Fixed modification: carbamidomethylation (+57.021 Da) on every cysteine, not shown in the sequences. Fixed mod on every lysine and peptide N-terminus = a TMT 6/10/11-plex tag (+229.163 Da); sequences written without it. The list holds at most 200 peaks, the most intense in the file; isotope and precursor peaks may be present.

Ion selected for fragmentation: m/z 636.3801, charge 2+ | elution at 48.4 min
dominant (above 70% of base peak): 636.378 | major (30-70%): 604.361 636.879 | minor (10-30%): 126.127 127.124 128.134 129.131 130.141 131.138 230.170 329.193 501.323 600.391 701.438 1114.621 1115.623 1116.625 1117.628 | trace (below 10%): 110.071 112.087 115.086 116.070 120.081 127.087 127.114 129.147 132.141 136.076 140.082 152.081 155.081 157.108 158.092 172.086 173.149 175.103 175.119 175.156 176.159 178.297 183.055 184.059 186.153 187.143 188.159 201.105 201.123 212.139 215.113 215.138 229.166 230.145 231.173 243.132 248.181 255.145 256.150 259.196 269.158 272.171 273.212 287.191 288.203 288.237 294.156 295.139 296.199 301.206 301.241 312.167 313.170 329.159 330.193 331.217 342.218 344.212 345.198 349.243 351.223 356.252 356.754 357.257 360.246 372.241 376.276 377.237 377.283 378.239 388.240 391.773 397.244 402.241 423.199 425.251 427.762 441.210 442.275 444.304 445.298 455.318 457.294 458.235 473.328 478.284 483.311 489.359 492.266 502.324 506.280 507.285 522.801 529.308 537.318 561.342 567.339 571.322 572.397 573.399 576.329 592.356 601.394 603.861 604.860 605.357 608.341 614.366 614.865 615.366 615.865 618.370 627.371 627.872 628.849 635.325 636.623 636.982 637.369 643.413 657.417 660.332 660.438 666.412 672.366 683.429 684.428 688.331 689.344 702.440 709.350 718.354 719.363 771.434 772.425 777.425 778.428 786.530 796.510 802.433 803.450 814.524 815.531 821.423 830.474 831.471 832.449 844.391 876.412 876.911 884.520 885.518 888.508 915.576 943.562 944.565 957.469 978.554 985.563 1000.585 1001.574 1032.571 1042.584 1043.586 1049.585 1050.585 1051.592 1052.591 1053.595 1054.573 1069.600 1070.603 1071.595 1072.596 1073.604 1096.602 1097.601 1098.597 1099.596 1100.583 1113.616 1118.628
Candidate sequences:
1. GTIVTIEGPR | confident, 99%
Chemical formula: C53[13C]4H99N14[15N]O17
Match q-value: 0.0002
Observed mass: 1270.746 Da
Residues the ladder does not order: none
Fragment ions: y1 (175.119), y2 (272.171), y3 (329.193), y4 (458.235), y5 (571.322), y6 (672.366), y7 (771.434), y8 (884.520), y9 (985.563), b1 (287.191), b2 (388.240), b3 (501.323), b4 (600.391), b5 (701.438), b6 (814.524), b7 (943.562), b8 (1000.585), y1-H2O (157.108), y1-NH3 (158.092), y2-NH3 (255.145), y3-NH3 (312.167), y4-NH3 (441.210), b3-H2O (483.311), b5-H2O (683.429), b6-H2O (796.510), a1 (259.196), a2 (360.246), a3 (473.328), a4 (572.397), a6 (786.530), a7 (915.576), precursor-H2O++ (627.371), precursor++ (636.378), int GP-CO (127.087), int GP (155.081), int TI-CO (187.143), int VT (201.123), int TI (215.138), int IE (243.132), imm. R-NH3 (112.087), tag ion (230.170), reporter (126.127), reporter (127.124), reporter (128.134), reporter (129.131), reporter (130.141), reporter (131.138), reporter isotope (132.141), tag ion isotope (231.173), y2-NH3 isotope (256.150), y3-NH3 isotope (313.170), y3 isotope (330.193), b3 isotope (502.324), a4 isotope (573.399), b4 isotope (601.394), precursor-H2O++ isotope (627.872), precursor++ isotope (636.879), b5-H2O isotope (684.428), b5 isotope (702.440), b6 isotope (815.531), y8 isotope (885.518), b7 isotope (944.565)

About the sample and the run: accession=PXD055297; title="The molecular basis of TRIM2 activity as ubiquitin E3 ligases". Species in the dataset: Homo sapiens and Mus musculus. Sample details: method: TMT isobaric labelling, high pH reversed-phase fractionation, nanoLC-MS/MS DDA; fraction: fraction 10. The proteins were cleaved with trypsin. Ions fragmented via HCD.